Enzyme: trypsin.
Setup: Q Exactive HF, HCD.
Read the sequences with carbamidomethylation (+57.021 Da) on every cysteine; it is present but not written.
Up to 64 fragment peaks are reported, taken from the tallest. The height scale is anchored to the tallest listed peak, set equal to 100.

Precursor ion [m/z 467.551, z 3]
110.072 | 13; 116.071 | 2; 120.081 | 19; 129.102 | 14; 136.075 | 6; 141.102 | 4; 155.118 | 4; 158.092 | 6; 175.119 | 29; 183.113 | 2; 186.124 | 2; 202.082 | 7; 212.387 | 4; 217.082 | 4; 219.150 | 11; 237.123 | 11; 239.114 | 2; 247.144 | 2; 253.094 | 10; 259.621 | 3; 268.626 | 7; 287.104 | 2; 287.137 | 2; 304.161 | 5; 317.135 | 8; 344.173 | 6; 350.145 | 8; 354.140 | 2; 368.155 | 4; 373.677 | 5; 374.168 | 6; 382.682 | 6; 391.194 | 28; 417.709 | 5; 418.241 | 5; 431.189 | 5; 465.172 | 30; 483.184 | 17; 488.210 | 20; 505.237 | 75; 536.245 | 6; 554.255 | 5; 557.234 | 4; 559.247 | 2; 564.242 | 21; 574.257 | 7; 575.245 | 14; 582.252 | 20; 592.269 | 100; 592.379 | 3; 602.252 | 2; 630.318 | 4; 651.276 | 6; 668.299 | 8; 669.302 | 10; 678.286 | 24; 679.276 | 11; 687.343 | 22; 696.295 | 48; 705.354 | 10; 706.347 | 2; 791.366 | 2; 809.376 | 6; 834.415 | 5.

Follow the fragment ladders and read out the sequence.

The 3+ precursor at m/z 467.551 corresponds to a neutral mass of 1399.631 Da.

y ladder as read from the C-terminus, with water plus a proton (19.018) as the base:
y1 175.119: +156.101 = R
y2 304.161: +129.042 = E
y3 391.194: +87.033 = S
y4 505.237: +114.043 = N
y5 592.269: +87.032 = S
y6 705.354: +113.085 = L/I
The last y ion falls 695.28 short of MH+, which corresponds to an unassigned stretch

With a proton (1.007) as the starting point, the b ladder from the N-terminus reads:
b ion 368.155: +367.148 = an unassigned stretch
b ion 483.184: +115.029 = D
b ion 582.252: +99.068 = V
b ion 696.295: +114.043 = N
b ion 809.376: +113.081 = L/I

Together the steps give [367.148]DVNLSNSER, with each open stretch written as its mass. Each L may be isoleucine.

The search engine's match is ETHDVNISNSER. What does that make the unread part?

ETH accounts for the 367.148 gap (calc. 367.149).
Total: 1399.633 Da calculated, 1399.631 Da from the precursor.

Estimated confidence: 0.99
Annotation: y(1) (175.12); y(2) (304.16); y(3) (391.19); y(4) (505.24); y(5) (592.27); y(6) (705.35); b(3) (368.16); b(4) (483.18); b(5) (582.25); b(6) (696.30); b(7) (809.38); y(1)-NH3 (158.09); y(2)-NH3 (287.14); y(3)-NH3 (374.17); y(4)-NH3 (488.21); y(5)-H2O (574.26); y(5)-NH3 (575.25); y(6)-H2O (687.34); y(6)-H2O^2 (344.17); b(3)-H2O (350.15); b(4)-H2O (465.17); b(5)-H2O (564.24); b(6)-H2O (678.29); b(7)-H2O (791.37); a(5) (554.26); a(6) (668.30); int(SN) (202.08); int(SE) (217.08); int(TH) (239.11); int(HD) (253.09); int(THD) (354.14); imm H (110.07)